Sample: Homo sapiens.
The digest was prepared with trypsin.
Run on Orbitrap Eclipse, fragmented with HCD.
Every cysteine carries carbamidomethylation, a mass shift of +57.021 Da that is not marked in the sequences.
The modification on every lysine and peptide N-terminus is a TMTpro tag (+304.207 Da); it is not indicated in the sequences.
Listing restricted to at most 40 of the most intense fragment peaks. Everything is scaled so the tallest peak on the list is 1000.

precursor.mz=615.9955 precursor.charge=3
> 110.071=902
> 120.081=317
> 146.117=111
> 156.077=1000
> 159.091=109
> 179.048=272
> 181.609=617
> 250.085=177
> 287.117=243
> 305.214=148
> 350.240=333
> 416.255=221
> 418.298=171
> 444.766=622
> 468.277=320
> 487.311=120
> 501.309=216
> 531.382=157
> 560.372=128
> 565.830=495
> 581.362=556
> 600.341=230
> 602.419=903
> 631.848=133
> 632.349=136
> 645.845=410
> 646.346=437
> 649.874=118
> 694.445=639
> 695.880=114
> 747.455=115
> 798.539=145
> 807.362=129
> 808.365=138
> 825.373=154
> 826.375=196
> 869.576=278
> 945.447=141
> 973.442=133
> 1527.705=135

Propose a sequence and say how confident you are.
- YLLHGLECVVAMH (0.99)

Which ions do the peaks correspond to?
110.07 -> immonium H, 156.08 -> y1, 287.12 -> y2, 305.21 -> tag ion, 416.26 -> b4 2+, 444.77 -> b5 2+, 468.28 -> b1, 501.31 -> b6 2+, 565.83 -> b7 2+, 581.36 -> b2, 645.85 -> b8 2+, 646.35 -> b8 2+ 13C, 694.45 -> b3

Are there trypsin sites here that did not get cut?
It has none.

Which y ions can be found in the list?
y1 and y2.

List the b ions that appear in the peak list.
b1, b2, b3, b4, b5, b6, b7 and b8.